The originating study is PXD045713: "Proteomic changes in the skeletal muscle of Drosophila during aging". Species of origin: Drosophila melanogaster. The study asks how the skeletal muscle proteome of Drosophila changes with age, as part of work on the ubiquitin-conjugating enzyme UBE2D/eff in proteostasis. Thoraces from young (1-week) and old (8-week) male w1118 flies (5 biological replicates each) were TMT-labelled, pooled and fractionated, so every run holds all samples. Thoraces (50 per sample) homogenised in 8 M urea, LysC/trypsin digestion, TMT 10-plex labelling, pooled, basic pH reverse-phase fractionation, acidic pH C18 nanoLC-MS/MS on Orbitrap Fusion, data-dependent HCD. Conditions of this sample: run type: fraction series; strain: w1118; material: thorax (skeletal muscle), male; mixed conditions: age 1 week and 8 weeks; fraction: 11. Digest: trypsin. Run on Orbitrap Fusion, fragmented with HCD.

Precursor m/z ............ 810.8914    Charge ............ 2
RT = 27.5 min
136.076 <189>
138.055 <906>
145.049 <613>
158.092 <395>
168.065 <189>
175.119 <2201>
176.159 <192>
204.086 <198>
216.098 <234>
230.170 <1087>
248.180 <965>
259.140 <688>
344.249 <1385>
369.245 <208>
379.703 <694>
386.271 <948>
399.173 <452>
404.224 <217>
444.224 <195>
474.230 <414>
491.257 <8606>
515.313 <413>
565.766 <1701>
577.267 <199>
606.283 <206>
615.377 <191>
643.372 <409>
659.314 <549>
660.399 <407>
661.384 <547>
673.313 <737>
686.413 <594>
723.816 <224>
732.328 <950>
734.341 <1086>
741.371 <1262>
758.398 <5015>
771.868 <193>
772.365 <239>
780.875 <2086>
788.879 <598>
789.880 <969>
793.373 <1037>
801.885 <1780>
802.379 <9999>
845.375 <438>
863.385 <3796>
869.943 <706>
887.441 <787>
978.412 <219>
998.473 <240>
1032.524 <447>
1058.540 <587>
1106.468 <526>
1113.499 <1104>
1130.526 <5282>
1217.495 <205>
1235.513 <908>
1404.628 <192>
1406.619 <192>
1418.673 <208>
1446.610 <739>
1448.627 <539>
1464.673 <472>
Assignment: [TMT6plex]-REQDEQDSQTR
Chance of being right: 99%
Formula: C60[13C]4H106N21[15N]O27
Monoisotopic mass: 1619.7702 Da
Backbone bonds with an ion: 10 of 10
Observed mass: 1619.768 Da
Explained peaks: y1-NH3 (158.092), y1 (175.119), internal-SQ (216.098), cleaved tag (230.170), y2-NH3 (259.140), b1 (386.271), y3 (404.224), b5 2+ (444.224), y4-NH3 (474.230), y4 (491.257), b2 (515.313), b7 2+ (565.766), y5 (606.283), a3 (615.377), b3 (643.372), b9 2+ (673.313), y6 (734.341), b4-NH3 (741.371), b4 (758.398), precursor-H2O 2+ (801.885), precursor-NH3 2+ (802.379), y7-H2O (845.375), y7 (863.385), b5 (887.441), y8 (978.412), b6-NH3 (998.473), y9 (1106.468), b7-NH3 (1113.499), b7 (1130.526), y10-H2O (1217.495), y10 (1235.513)